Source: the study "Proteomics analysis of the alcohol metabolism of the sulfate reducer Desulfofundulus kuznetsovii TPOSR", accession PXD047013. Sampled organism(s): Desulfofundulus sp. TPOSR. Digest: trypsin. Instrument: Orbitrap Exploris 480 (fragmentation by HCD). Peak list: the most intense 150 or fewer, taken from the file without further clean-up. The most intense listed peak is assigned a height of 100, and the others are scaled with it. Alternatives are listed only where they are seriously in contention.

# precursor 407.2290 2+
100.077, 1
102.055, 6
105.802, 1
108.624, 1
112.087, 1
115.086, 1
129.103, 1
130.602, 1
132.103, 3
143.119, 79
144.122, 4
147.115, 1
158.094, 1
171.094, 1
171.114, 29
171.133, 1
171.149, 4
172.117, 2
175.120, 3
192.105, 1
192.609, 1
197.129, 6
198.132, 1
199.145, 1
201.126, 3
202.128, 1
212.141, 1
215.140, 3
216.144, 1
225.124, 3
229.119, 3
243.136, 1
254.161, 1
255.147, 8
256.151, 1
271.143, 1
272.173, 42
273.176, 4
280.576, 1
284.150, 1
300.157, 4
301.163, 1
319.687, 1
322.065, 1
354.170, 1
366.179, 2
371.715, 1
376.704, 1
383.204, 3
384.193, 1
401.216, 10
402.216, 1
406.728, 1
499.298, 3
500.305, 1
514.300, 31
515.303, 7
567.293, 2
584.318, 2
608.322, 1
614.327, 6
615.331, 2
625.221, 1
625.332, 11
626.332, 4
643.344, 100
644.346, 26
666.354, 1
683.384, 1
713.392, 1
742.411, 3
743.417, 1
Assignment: AVEIEPR - almost certain
Explained intensity: 89%
Backbone bonds with an ion: 6 of 6
Protein: Tetratricopeptide repeat protein (GFC01_10420, A0A6N7IT76)
Residues the ladder does not order: none
Interpreted peaks: 643.34: y5, 143.12: a2, 272.17: y2, 514.30: y4, 171.11: b2, 644.35: y5 iso1, 625.33: y5-H2O, 401.22: y3, 255.15: y2-NH3, 515.30: y4 iso1, 102.06: E immonium, 144.12: a2 iso1, 300.16: b3, 626.33: y5-H2O iso1, 273.18: y2 iso1, 175.12: y1, 229.12: int. VE, 383.20: y3-H2O, 201.13: int. VE-CO, 215.14: int. EI-CO, 225.12: int. EI-H2O, 742.41: y6, 172.12: b2 iso1, 243.14: int. EI, 402.22: y3 iso1, 384.19: y3-NH3, 743.42: y6 iso1, 254.16: y2-H2O, 301.16: b3 iso1, 158.09: y1-NH3, 112.09: R-NH3 immonium, 256.15: y2-NH3 iso1, 216.14: int. EI-CO iso1, 202.13: int. VE-CO iso1